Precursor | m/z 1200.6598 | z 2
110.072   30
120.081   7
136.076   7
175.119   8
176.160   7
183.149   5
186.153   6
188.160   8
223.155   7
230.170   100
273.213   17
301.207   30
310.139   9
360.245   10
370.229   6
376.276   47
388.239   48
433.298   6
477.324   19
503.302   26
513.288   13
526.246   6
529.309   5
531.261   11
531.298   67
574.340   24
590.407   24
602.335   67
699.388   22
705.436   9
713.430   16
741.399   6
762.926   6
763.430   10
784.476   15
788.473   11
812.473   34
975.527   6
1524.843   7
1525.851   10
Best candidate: (tmt)-ASE(me)APLPPDSLNIM(ox)DITK(tmt) (moderate, 75%); (tmt)-ASE(me)APLP(ox)PDSLNIMDITK(tmt) (very weak, 5%); (tmt)-ASE(me)APLPP(ox)DSLNIMDITK(tmt) (very weak, 5%)
Positional isomers that this scan does not fully resolve.
Precursor neutral mass: 2399.305 Da
Matched peaks under the best match:
110.072   30 <?>
120.081   7 <?>
136.076   7 <?>
175.119   8 <?>
176.160   7 <?>
183.149   5 <?>
186.153   6 <?>
188.160   8 <?>
223.155   7 <?>
230.170   100 <whole tag>
273.213   17 <a1>
301.207   30 <b1>
310.139   9 <internal PPD>
360.245   10 <a2>
370.229   6 <b2-H2O>
376.276   47 <y1>
388.239   48 <b2>
433.298   6 <?>
477.324   19 <y2>
503.302   26 <a3>
513.288   13 <b3-H2O>
526.246   6 <?>
529.309   5 <?>
531.261   11 <?>
531.298   67 <b3>
574.340   24 <a4>
590.407   24 <y3>
602.335   67 <b4>
699.388   22 <b5>
705.436   9 <y4>
713.430   16 <?>
741.399   6 <?>
762.926   6 <?>
763.430   10 <?>
784.476   15 <a6>
788.473   11 <y5-CH4SO>
812.473   34 <b6>
975.527   6 <?>
1524.843   7 <y12-CH4SO>
1525.851   10 <y12-CH4SO isotope>

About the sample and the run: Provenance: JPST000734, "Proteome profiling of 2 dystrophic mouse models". The biological source of the sample is Mus musculus. The sample: strain: C57BL/6 background; material: tibialis anterior muscle; health: mixed: healthy and Duchenne muscular dystrophy models; time: 16 weeks of age; multiplexed genotypes: wild type, mdx, mdx52 (3 mice each); fraction: IEF fraction 29. The protease used was trypsin. The peptide ions were fragmented by HCD; the mass spectrometer was Q Exactive.